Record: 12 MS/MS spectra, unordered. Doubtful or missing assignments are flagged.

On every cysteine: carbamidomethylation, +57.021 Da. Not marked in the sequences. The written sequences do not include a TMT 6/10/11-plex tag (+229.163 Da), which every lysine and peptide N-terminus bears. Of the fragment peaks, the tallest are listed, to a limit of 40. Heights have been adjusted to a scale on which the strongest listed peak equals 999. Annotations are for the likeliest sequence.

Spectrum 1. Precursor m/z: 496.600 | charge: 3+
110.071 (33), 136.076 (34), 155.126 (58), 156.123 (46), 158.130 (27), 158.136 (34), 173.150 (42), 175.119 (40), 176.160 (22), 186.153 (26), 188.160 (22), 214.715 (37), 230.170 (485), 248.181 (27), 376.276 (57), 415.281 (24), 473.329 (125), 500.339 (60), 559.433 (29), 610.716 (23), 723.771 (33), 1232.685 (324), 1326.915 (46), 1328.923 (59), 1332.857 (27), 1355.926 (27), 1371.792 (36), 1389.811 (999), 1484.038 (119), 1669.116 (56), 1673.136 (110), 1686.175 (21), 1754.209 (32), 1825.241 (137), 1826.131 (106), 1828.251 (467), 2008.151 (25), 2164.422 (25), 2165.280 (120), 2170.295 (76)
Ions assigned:
175.119: y1 +R
415.281: b3^2 +KLE
559.433: a1
230.170: cleaved tag
Peptide: KLESTES[Phospho]R
Confidence: doubtful, 35%
Other possibilities: KLES[Phospho]TESR (doubtful, 35%); KLEST[Phospho]ESR (doubtful, 20%)
Protein: Prelamin-A/C (LMNA, P02545); Taxon: Homo sapiens

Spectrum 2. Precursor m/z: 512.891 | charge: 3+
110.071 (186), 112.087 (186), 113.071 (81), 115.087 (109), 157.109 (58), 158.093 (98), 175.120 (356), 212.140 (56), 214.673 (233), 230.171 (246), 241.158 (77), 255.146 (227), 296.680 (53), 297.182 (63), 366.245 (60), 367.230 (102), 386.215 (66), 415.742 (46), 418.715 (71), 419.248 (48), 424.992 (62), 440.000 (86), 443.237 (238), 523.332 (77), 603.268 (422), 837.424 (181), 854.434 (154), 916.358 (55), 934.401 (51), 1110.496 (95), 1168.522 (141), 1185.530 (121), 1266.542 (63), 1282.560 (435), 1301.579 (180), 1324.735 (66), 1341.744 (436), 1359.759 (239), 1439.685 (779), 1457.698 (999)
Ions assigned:
175.120: y1 +R
386.215: y4 +GGP
443.237: y5 +G
603.268: y6 +C
367.230: b1 +H
523.332: b2 +R
934.401: b5 +S[Phospho]ED
157.109: y1-18
158.093: y1-17
255.146: y2-17
916.358: y9-98
296.680: b3-98^2
418.715: b5-98^2
1110.496: b8-98
110.071: imm(H)
112.087: imm(R-17)
230.171: cleaved tag
Peptide: HRS[Phospho]EDCGGGPR
Confidence: confident, 99%
Mods: phosphorylation on S3; Explained intensity: 35%; Protein: Transcription factor 20 (TCF20, Q9UGU0); Taxon: Homo sapiens

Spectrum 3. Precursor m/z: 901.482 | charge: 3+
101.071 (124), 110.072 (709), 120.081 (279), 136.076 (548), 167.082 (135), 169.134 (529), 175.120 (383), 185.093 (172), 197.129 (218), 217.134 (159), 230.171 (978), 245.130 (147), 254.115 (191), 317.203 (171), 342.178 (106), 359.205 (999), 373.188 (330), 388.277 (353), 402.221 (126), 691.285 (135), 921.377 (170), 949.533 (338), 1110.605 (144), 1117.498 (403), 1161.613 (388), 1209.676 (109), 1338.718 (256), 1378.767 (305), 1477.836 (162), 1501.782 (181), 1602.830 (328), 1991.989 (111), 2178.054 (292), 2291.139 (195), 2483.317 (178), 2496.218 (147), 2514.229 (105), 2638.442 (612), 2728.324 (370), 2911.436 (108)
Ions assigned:
175.120: y1 +R
949.533: y9
1161.613: y11 +PD
317.203: b1 +S
1378.767: b8-64
1477.836: b9-64
388.277: a2
120.081: imm(F)
136.076: imm(Y)
230.171: cleaved tag
Peptide: SVM[Oxidation]TEEYKVPDGMVGFIIGR
Confidence: tentative, 60%

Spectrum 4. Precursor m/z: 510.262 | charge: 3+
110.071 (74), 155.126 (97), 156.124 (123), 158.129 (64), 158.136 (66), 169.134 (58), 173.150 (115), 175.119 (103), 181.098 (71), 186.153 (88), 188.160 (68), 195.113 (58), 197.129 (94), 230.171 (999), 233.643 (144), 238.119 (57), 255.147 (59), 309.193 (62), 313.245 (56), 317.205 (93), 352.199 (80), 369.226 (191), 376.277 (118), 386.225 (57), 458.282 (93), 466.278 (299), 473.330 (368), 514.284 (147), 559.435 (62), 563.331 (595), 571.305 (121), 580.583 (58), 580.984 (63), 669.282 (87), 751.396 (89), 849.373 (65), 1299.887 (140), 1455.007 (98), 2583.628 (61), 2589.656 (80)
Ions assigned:
175.119: y1 +R
369.226: y3 +PP
466.278: y4 +P
233.643: y4^2
563.331: y5 +P
317.205: b1 +S
669.282: b4 +S[Phospho]QG
255.147: y2-17
352.199: y3-17
386.225: b2-98
514.284: b3-98
571.305: b4-98
849.373: b6-18
230.171: cleaved tag
Peptide: SS[Phospho]QGPTVPPPPR
Confidence: fairly confident, 95%
Mods: phosphorylation on S2; Explained intensity: 56%; Protein: Transmembrane protein 163 (TMEM163, Q8TC26); Taxon: Homo sapiens

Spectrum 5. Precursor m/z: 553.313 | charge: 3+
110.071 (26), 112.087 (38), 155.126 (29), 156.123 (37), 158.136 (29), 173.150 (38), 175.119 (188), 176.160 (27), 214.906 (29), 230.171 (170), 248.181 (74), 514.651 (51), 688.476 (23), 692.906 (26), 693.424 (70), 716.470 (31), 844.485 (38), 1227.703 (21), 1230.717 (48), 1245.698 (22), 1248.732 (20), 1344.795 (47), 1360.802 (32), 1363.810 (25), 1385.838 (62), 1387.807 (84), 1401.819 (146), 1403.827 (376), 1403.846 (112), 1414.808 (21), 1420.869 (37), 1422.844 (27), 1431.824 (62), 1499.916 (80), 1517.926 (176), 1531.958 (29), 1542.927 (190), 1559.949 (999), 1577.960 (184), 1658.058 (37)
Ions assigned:
175.119: y1 +R
716.470: b2 +KE
844.485: y5-98
1385.838: b6-98
693.424: b6-98^2
688.476: a2
112.087: imm(R-17)
230.171: cleaved tag
Peptide: KES[Phospho]QKDR
Confidence: fairly confident, 90%
Mods: phosphorylation on S3; Explained intensity: 17%; Protein: SERPINE1 mRNA-binding protein 1 (SERBP1, Q8NC51); Taxon: Homo sapiens

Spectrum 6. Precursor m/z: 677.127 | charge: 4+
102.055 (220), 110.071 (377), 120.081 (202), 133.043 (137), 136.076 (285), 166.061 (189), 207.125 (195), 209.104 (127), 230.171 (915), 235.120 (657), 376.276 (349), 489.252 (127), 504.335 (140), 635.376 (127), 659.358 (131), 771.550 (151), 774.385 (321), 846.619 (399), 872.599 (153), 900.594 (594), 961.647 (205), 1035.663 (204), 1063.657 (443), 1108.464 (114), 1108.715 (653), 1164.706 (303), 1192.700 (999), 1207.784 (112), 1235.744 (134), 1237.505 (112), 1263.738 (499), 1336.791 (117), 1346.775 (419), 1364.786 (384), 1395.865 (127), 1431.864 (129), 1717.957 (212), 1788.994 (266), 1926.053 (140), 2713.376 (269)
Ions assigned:
376.276: y1 +K
504.335: y2 +Q
635.376: y3 +M
489.252: b3 +SGD
659.358: b5 +LG
774.385: b6 +D
102.055: imm(E)
230.171: cleaved tag
Peptide: SGDLGDMEPLKGTTPLMQK
Confidence: fairly confident, 90%
Mods: only the fixed ones; Explained intensity: 20%; Protein: Isoform 1AC of Catenin delta-1 (CTNND1, O60716-3); Taxon: Homo sapiens

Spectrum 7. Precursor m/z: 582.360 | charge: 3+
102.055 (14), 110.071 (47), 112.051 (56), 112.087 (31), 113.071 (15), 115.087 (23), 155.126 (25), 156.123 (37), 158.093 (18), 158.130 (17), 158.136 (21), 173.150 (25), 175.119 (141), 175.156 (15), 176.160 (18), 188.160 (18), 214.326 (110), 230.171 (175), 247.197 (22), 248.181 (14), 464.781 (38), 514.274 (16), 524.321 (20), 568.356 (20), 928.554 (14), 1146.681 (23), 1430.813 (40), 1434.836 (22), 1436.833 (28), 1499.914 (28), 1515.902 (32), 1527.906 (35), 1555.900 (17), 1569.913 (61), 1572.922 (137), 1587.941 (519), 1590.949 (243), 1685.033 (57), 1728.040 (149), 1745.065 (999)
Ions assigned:
175.119: y1 +R
514.274: y5
928.554: y7 +GK
464.781: y7^2
1499.914: b8
158.093: y1-17
1745.065: precursor
102.055: imm(E)
112.087: imm(R-17)
230.171: cleaved tag
Peptide: TKEGKGPNAR
Confidence: fairly confident, 90%
Mods: only the fixed ones; Explained intensity: 44%; Protein: Chromodomain-helicase-DNA-binding protein 4 (CHD4, Q14839); Taxon: Homo sapiens

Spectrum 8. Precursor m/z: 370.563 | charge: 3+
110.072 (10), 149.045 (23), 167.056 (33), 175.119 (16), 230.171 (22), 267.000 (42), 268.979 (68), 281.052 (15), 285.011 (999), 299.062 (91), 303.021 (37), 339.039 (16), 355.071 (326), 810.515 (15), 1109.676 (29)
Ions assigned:
175.119: y1 +R
1109.676: precursor
230.171: cleaved tag
Peptide: QRPNLPR
Confidence: tentative, 60%

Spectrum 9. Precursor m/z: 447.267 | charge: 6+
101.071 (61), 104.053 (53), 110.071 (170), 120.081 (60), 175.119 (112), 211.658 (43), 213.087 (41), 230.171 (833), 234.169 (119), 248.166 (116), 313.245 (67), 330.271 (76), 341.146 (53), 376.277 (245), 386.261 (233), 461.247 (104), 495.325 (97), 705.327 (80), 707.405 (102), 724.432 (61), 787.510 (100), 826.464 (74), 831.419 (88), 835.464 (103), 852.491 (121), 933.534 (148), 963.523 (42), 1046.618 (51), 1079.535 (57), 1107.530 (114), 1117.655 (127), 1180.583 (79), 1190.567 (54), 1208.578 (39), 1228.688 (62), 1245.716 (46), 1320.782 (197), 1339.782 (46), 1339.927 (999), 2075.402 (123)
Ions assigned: -
Peptide: no confident match

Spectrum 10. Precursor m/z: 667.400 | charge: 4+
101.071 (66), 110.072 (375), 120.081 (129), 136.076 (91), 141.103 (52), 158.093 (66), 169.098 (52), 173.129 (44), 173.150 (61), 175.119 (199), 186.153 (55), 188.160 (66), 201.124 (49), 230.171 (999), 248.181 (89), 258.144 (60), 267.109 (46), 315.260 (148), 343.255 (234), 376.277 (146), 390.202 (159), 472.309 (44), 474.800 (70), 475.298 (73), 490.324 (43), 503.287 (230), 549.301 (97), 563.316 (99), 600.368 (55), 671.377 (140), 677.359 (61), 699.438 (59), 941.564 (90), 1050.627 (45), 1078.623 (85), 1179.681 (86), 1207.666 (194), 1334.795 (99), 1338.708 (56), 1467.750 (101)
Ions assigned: -
Peptide: unknown

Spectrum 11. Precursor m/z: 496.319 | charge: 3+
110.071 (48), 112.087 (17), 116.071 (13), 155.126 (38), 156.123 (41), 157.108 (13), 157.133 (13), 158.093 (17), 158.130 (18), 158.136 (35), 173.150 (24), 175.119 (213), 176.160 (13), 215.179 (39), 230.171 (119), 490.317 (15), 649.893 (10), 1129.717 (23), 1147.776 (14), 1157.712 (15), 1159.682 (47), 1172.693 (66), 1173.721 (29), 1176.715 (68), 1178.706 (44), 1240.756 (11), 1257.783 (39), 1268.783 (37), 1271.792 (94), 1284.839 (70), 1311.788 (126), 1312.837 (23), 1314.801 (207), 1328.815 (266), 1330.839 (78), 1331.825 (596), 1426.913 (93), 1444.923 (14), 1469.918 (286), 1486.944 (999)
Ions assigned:
175.119: y1 +R
1312.837: b6
157.108: y1-18
158.093: y1-17
1284.839: a6
490.317: precursor-18^3
1486.944: precursor
110.071: imm(H)
112.087: imm(R-17)
230.171: cleaved tag
Peptide: GSSKKHR
Confidence: doubtful, 30%

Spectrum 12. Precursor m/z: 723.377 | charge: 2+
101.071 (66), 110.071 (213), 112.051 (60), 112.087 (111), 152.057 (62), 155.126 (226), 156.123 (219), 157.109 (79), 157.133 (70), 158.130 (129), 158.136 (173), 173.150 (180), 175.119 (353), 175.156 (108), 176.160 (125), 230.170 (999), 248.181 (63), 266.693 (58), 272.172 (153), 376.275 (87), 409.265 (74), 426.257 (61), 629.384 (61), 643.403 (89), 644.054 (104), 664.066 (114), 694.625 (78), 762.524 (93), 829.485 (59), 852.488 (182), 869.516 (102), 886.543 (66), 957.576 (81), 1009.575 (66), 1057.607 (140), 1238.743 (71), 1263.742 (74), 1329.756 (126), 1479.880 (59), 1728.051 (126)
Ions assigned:
175.119: y1 +R
886.543: b6
957.576: b7 +A
157.109: y1-18
869.516: b6-17
101.071: imm(Q)
112.087: imm(R-17)
230.170: cleaved tag
Peptide: ASTQIRAFS[Phospho]R
Confidence: leaning, 65%

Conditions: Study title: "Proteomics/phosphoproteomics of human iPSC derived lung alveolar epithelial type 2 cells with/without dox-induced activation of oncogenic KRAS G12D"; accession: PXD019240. The sample under study is from Homo sapiens. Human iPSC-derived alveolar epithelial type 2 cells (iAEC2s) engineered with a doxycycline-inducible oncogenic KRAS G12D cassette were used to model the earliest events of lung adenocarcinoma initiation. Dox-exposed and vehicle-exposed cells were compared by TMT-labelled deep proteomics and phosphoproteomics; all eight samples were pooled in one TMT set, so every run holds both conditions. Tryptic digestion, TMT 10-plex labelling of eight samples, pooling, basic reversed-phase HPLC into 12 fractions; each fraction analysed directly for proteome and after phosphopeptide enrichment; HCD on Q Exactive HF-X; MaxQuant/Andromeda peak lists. Cleaved with trypsin. Instrument = Q Exactive HF-X. These are deconvoluted peaks, so an ion of higher charge, the precursor included, can appear at its 1+ m/z.